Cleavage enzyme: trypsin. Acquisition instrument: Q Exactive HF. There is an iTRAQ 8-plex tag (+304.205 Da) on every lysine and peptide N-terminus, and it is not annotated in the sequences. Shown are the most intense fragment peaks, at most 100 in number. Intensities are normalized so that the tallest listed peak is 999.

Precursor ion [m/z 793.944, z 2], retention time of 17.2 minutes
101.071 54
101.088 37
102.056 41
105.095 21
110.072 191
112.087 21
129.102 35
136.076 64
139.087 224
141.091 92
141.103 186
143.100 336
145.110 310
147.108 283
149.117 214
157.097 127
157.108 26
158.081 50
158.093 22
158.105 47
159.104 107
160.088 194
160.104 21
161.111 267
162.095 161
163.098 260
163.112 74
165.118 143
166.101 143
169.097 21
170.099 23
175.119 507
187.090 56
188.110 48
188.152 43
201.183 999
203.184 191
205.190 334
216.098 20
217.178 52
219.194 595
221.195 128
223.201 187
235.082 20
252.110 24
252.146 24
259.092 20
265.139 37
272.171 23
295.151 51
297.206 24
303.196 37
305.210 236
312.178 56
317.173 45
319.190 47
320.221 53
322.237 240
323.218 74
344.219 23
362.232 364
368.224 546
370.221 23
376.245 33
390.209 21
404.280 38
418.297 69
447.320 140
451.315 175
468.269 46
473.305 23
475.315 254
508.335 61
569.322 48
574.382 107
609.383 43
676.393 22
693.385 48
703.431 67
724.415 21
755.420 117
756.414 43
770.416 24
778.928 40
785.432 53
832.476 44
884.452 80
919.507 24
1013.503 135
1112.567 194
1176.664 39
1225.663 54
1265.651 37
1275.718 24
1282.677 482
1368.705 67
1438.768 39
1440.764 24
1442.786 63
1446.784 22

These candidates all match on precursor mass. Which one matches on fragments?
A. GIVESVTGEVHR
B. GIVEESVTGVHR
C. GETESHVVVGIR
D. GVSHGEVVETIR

B (GIVEESVTGVHR). Count the b and y ions that match: 12 for A, 17 for B, 3 for C and 3 for D.

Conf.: 99%
Labelled peaks: 175.12 [y1], 362.23 [b1], 475.32 [b2], 1112.57 [y10], 110.07 [imm H], 447.32 [a2], 1013.50 [y9], 755.42 [y7], 574.38 [b3], 884.45 [y8], 703.43 [b4], 312.18 [y2], 1225.66 [y11], 785.43 [p-NH3²⁺], 295.15 [y2-NH3], 569.32 [y5], 468.27 [y4], 832.48 [b5], 102.06 [imm E], 1176.66 [b9], 157.11 [y1-H2O], 1275.72 [b10], 919.51 [b6], 158.09 [y1-NH3], 112.09 [imm R-NH3]